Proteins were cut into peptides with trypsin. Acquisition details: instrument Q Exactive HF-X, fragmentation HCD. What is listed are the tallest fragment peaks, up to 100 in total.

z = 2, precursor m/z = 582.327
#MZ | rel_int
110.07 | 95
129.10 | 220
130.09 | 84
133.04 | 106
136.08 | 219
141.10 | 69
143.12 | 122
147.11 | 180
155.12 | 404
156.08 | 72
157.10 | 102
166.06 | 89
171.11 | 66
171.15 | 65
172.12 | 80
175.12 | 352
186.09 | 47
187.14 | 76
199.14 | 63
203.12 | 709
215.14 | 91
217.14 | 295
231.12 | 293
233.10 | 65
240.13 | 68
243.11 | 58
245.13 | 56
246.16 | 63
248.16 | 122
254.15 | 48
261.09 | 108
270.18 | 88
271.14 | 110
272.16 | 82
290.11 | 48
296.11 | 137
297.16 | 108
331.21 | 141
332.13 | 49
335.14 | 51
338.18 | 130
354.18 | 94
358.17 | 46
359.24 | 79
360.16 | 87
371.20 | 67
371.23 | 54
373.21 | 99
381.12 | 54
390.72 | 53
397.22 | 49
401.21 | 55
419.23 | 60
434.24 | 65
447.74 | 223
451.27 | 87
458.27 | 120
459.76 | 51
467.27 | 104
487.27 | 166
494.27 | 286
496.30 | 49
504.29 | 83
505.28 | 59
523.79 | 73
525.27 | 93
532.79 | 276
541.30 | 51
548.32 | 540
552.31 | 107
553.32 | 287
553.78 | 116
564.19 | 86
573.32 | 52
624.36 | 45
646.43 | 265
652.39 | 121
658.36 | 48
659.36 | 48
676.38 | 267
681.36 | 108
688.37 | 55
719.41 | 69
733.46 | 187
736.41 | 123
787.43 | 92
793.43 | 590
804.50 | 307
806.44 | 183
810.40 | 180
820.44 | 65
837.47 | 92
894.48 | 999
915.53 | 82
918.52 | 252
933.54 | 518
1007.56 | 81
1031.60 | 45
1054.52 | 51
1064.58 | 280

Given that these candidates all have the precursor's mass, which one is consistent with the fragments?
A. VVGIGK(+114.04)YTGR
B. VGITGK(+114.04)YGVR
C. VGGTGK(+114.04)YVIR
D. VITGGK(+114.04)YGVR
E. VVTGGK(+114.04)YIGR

Option B. For the b and y ions, the match counts are 4 for A, 15 for B, 6 for C, 9 for D and 4 for E.

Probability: 0.90
Labelled peaks:
- 894.48: y7
- 793.43: y6
- 175.12: y1
- 494.27: y4
- 1064.58: y9
- 532.79: y9²⁺
- 447.74: y7²⁺
- 129.10: a2
- 136.08: imm. Y
- 331.21: y3
- 736.41: y5
- 157.10: b2
- 270.18: b3
- 504.29: y8²⁺
- 272.16: int(GIT)
- 1007.56: y8
- 523.79: y9-H2O²⁺
- 401.21: int(TGK(+114.04))
- 371.23: b4
- 573.32: precursor-H2O²⁺
- 397.22: y6²⁺
- 254.15: int(GIT-H2O)